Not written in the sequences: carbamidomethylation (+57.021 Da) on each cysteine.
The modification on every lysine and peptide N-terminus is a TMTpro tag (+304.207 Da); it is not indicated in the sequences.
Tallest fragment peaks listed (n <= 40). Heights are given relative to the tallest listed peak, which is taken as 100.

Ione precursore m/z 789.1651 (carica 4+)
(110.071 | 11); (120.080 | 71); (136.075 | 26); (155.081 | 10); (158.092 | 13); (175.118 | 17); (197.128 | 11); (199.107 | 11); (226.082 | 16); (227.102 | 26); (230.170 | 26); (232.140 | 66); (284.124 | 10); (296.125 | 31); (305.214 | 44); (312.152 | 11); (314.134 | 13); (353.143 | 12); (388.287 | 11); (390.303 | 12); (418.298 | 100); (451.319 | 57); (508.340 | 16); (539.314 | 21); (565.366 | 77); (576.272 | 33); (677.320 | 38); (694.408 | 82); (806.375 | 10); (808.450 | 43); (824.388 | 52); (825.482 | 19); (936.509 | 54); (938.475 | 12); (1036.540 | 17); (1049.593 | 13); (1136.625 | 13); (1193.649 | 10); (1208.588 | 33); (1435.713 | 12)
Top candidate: LFENQLSGPESIVNIGDVLFTGTADGR (prob. 0.99)
PTMs: only the fixed ones | Precursor mass error: -0.0 ppm | Explained intensity: 79% | Species: Mus musculus | Precursor neutral mass: 3152.631 Da | Residues the ladder does not order: P9-V13, N14-I15, G16-D17, V18-L19, G22-D25
Peak annotations: y1 = 175.118, y2 = 232.140, y6 = 576.272, y7 = 677.320, y8 = 824.388, y10 = 1036.540, y12 = 1208.588, y14 = 1435.713, b1 = 418.298, b2 = 565.366, b3 = 694.408, b4 = 808.450, b5 = 936.509, b6 = 1049.593, b7 = 1136.625, b8 = 1193.649, y1-NH3 = 158.092, y8-H2O = 806.375, a1 = 390.303, int GP = 155.081, int PE-CO = 199.107, int PE = 227.102, int GPE = 284.124, int PES-H2O = 296.125, int PES = 314.134, Imm-F = 120.080, whole tag = 305.214

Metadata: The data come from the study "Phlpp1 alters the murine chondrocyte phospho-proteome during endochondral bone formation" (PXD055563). The sample material stems from Mus musculus. Digestion was done with trypsin. The spectra were recorded on Orbitrap Fusion Lumos.